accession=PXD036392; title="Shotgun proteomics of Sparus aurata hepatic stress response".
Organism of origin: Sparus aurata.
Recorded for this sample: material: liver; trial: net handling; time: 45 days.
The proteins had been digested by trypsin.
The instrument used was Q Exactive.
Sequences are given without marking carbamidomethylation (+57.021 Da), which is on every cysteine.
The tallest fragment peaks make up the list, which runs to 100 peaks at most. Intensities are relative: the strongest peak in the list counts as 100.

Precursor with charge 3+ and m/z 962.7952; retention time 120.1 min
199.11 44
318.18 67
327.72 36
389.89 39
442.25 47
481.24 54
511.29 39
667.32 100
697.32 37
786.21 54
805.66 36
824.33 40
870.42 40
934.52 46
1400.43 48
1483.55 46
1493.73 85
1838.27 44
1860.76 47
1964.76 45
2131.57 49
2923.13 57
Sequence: KLSYITLDTDDIDPEGNETVWYNGK (confidence 0.60)
Precursor neutral mass: 2885.364 Da
Fragment ions:
mz,ion
318.18,y3
481.24,y4
667.32,y5
697.32,y12^2
934.52,b8
1493.73,b13